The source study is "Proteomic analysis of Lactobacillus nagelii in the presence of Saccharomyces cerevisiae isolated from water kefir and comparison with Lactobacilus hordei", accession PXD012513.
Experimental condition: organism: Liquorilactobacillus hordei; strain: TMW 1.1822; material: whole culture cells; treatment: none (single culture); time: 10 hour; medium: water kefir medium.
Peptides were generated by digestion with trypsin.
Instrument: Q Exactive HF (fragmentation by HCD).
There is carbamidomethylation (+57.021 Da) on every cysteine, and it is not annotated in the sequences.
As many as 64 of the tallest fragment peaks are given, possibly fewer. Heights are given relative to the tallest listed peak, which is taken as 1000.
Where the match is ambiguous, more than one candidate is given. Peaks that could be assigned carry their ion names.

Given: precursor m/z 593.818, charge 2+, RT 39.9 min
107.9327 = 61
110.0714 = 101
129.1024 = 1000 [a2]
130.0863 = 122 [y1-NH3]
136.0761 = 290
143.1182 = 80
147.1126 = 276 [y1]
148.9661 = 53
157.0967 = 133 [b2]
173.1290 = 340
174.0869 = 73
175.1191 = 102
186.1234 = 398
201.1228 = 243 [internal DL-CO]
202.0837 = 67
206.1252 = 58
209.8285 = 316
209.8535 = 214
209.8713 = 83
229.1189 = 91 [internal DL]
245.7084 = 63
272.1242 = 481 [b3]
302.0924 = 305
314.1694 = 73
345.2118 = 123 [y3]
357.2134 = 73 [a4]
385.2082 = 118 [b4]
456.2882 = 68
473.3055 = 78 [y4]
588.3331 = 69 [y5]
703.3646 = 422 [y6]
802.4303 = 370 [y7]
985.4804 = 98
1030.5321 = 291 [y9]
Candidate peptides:
- GVDLVDDKPTK: 99%
Mods: none
Monoisotopic mass: 1185.6241 Da
Matched intensity: 58%
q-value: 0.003
Specificity: one end was not made by the enzyme
Residues the ladder does not order: G1-V2, P9-T10